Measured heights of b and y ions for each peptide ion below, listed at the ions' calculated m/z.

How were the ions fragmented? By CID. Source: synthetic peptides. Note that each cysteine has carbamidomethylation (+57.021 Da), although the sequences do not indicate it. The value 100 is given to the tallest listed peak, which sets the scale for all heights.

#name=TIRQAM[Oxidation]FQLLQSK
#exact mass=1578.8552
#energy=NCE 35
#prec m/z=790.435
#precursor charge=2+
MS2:
234.145 11 "y2"
359.189 5 "b6++"
362.203 26 "y3"
371.240 19 "b3"
432.253 9 "y7++"
475.287 46 "y4"
496.753 11 "b8++"
499.299 15 "b4"
505.771 7 "y8++"
541.289 8 "y9++"
553.295 28 "b9++"
570.336 27 "b5"
588.372 39 "y5"
605.318 12 "y10++"
609.837 11 "b10++"
673.866 12 "b11++"
683.369 68 "y11++"
716.430 44 "y6"
717.371 70 "b6"
717.382 70 "b12++"
863.499 27 "y7"
864.440 19 "b7"
992.498 51 "b8"
1010.534 16 "y8"
1081.571 5 "y9"
1105.582 57 "b9"
1209.630 13 "y10"
1218.666 100 "b10"
1346.725 70 "b11"
1365.731 1 "y11"
1433.757 18 "b12"

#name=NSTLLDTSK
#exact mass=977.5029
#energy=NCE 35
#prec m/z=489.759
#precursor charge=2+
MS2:
147.113 1 "y1"
202.082 37 "b2"
234.145 3 "y2"
282.155 1 "y5++"
303.130 11 "b3"
335.193 10 "y3"
338.697 1 "y6++"
389.221 5 "y7++"
416.214 14 "b4"
432.737 9 "y8++"
450.219 35 "y4"
529.298 10 "b5"
563.304 76 "y5"
644.325 5 "b6"
676.388 79 "y6"
745.373 2 "b7"
777.435 100 "y7"
832.405 3 "b8"
864.467 6 "y8"

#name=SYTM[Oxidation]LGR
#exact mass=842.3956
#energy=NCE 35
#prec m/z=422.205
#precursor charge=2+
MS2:
175.119 2 "y1"
232.140 8 "y2"
251.103 33 "b2"
297.157 20 "y5++"
345.224 11 "y3"
352.150 6 "b3"
378.689 3 "y6++"
492.260 11 "y4"
499.186 4 "b4"
593.308 100 "y5"
612.270 5 "b5"
669.291 2 "b6"
756.371 1 "y6"

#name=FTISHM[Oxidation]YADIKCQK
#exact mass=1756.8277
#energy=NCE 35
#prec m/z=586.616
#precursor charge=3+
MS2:
249.123 11 "b2"
275.171 5 "y2"
282.152 5 "y4++"
338.694 54 "y5++"
362.207 1 "b3"
367.171 2 "b6++"
396.208 5 "y6++"
435.202 13 "y3"
449.239 6 "b4"
484.221 6 "b8++"
513.258 4 "y8++"
541.734 9 "b9++"
563.297 65 "y4"
655.305 28 "y10++"
676.381 10 "y5"
698.821 70 "y11++"
733.334 12 "b6"
755.363 100 "y12++"
791.408 13 "y6"
805.887 32 "y13++"
806.368 32 "b13++"
862.445 3 "y7"
896.397 2 "b7"
967.434 2 "b8"
1025.508 4 "y8"
1082.461 20 "b9"
1172.544 1 "y9"
1195.545 2 "b10"
1309.603 1 "y10"

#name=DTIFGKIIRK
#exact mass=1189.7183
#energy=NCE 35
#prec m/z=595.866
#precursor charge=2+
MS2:
217.082 7 "b2"
303.214 10 "y2"
329.242 2 "y5++"
330.166 11 "b3"
357.753 6 "y6++"
388.221 1 "b7++"
416.298 13 "y3"
431.287 44 "y7++"
444.763 1 "b8++"
477.234 5 "b4"
487.829 40 "y8++"
522.814 60 "b9++"
529.382 44 "y4"
534.256 6 "b5"
538.353 100 "y9++"
657.477 17 "y5"
662.351 3 "b6"
714.498 74 "y6"
775.435 11 "b7"
861.567 65 "y7"
888.519 5 "b8"
974.651 6 "y8"
1044.620 5 "b9"

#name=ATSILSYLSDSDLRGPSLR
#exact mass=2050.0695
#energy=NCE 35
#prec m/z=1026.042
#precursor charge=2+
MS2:
288.203 1 "y2"
373.208 1 "b4"
375.235 1 "y3"
472.288 6 "y4"
486.292 2 "b5"
500.780 17 "y9++"
529.309 22 "y5"
558.294 2 "y10++"
573.324 2 "b6"
658.352 2 "y12++"
685.410 4 "y6"
736.388 5 "b7"
783.400 5 "y14++"
790.402 2 "b15++"
798.494 100 "y7"
839.942 5 "y15++"
849.472 6 "b8"
882.444 2 "b17++"
896.484 10 "y16++"
913.521 3 "y8"
936.504 3 "b9"
940.000 3 "y17++"
990.523 6 "y18++"
1000.553 70 "y9"
1051.531 4 "b10"
1115.580 4 "y10"
1138.563 2 "b11"
1202.612 3 "y11"
1253.590 6 "b12"
1315.696 2 "y12"
1366.674 1 "b13"
1478.760 1 "y13"
1522.775 10 "b14"
1565.792 2 "y14"
1579.796 3 "b15"
1676.849 1 "b16"
1678.876 1 "y15"
1763.881 1 "b17"
1791.960 1 "y16"
1876.965 9 "b18"
1878.992 3 "y17"

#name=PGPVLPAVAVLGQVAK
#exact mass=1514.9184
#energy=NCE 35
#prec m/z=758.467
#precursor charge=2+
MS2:
218.150 1 "y2"
252.134 1 "b3"
317.218 1 "y3"
351.203 11 "b4"
445.277 1 "y4"
464.287 33 "b5"
502.298 3 "y5"
526.827 1 "y11++"
561.340 1 "b6"
583.369 1 "y12++"
615.382 3 "y6"
632.377 1 "b7"
681.429 11 "y14++"
709.940 2 "y15++"
714.451 3 "y7"
731.445 4 "b8"
785.488 6 "y8"
802.482 2 "b9"
884.556 3 "y9"
901.551 2 "b10"
955.594 2 "y10"
1014.635 2 "b11"
1052.646 100 "y11"
1071.656 1 "b12"
1165.730 11 "y12"
1199.715 1 "b13"
1264.799 1 "y13"
1298.783 1 "b14"
1361.851 1 "y14"
1369.820 1 "b15"
1418.873 1 "y15"

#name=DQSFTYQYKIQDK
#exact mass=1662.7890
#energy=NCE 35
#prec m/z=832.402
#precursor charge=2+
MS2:
244.093 6 "b2"
262.140 7 "y2"
331.125 3 "b3"
390.198 10 "y3"
478.193 1 "b4"
503.282 24 "y4"
543.285 3 "y8++"
579.241 3 "b5"
581.264 1 "b9++"
593.809 7 "y9++"
631.377 21 "y5"
637.806 1 "b10++"
667.343 19 "y10++"
701.836 9 "b11++"
710.859 58 "y11++"
742.304 5 "b6"
759.349 4 "b12++"
774.888 100 "y12++"
794.441 30 "y6"
870.363 5 "b7"
922.499 22 "y7"
1033.426 10 "b8"
1085.563 44 "y8"
1161.521 5 "b9"
1186.610 50 "y9"
1274.605 29 "b10"
1333.679 17 "y10"
1402.664 18 "b11"
1420.711 14 "y11"
1517.691 17 "b12"